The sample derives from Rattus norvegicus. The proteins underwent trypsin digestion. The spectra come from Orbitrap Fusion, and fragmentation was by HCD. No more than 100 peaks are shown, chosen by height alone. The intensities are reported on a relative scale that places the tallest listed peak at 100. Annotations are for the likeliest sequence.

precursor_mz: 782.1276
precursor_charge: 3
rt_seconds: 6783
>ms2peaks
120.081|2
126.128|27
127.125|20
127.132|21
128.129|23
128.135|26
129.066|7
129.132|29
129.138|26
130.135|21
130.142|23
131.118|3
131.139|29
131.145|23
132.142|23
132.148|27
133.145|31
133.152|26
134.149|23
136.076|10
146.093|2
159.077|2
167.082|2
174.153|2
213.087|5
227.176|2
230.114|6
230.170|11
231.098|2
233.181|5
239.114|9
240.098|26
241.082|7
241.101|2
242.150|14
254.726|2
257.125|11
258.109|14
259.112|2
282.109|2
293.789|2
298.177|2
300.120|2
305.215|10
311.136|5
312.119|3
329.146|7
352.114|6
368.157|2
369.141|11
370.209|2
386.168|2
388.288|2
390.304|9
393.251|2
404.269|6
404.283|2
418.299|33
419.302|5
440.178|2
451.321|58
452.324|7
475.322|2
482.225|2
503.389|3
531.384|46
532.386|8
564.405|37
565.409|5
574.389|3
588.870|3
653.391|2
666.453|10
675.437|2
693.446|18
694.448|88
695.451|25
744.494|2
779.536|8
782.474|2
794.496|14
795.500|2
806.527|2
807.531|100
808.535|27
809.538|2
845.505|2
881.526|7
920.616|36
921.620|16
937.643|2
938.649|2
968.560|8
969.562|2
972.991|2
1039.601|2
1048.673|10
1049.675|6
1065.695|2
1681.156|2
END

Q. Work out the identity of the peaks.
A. y1 451.32, y2 564.41, y3 693.45, y4 794.50, y5 881.53, y6 968.56, y7 1039.60, b1 418.30, b2 531.38, b3 694.45, b4 807.53, b5 920.62, b6 1048.67, y3-H2O 675.44, a1 390.30, a2 503.39, a3 666.45, a4 779.54, internal AS 159.08, internal TE-H2O 213.09, internal LL 227.18, internal QE-CO 230.11, internal TE 231.10, internal QE-H2O 240.10, internal LQ 242.15, internal QQ 257.13, internal QE 258.11, internal QEA-H2O 311.14, internal QEA 329.15, internal QQE-H2O 368.16, internal LQQ 370.21, internal QQE 386.17, imm. Y 136.08, tag ion 305.22, reporter 126.13, reporter 127.13, reporter 127.13, reporter 128.13, reporter 128.14, reporter 129.13, reporter 129.14, reporter 130.14, reporter 130.14, reporter 131.14, reporter 131.15, reporter 132.14, reporter 132.15, reporter 133.15, reporter 133.15, reporter 134.15, internal QE-H2O M+1 241.10, internal QE M+1 259.11, b1 M+1 419.30, y1 M+1 452.32, b2 M+1 532.39, y2 M+1 565.41, b3 M+1 695.45, y4 M+1 795.50, b4 M+1 808.54, b4 M+2 809.54, b5 M+1 921.62, y6 M+1 969.56, b6 M+1 1049.68

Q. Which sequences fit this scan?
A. (tmtpro)-LLYLLQQEASSTELK(tmtpro), 99%

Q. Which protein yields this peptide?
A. Armadillo repeat-containing protein 8 (Armc8, F1M943), residues 66 to 80 (shared; other genes: 1).